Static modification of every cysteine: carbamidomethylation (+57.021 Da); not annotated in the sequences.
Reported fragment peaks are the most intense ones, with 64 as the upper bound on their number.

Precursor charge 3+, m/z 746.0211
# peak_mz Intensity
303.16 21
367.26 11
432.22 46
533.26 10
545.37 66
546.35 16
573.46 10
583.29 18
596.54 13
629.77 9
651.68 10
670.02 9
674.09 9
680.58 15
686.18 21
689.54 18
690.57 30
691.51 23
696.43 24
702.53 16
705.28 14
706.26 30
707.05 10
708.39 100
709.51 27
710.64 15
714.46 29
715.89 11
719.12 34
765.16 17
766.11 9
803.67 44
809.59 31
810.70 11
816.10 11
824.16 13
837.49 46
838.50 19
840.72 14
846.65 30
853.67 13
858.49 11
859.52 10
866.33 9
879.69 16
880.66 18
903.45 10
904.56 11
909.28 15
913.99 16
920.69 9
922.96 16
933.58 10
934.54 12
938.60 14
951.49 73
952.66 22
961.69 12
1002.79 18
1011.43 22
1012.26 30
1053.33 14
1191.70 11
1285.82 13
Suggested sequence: GKYAYLLES[Formyl]TMNEYIEQR
Confidence: 0.70
Other contenders: GKYAYLLEST[Formyl]MNEYIEQR, 0.20
Assignments for the leading candidate: 303.16 = y2 | 432.22 = y3 | 545.37 = y4 | 708.39 = y5 | 837.49 = y6 | 951.49 = y7 | 714.46 = y11++ | 909.28 = y14++ | 583.29 = b5 | 696.43 = b6 | 809.59 = b7 | 938.60 = b8 | 765.16 = b13++ | 846.65 = b14++ | 546.35 = y4 isotope | 709.51 = y5 isotope | 810.70 = b7 isotope | 838.50 = y6 isotope | 952.66 = y7 isotope

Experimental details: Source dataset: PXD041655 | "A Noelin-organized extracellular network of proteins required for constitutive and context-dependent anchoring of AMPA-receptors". Organisms in this study: Mus musculus and Rattus norvegicus. Sample details: method: Orbitrap Elite, nanoLC-MS/MS, CID top-10, positive; genotype: wild type; treatment: affinity purification with anti-GluA1-4 antibody mix. Digested with trypsin. The fragmentation method was CID. Fragments were measured at unit resolution, so match them within 0.5 m/z.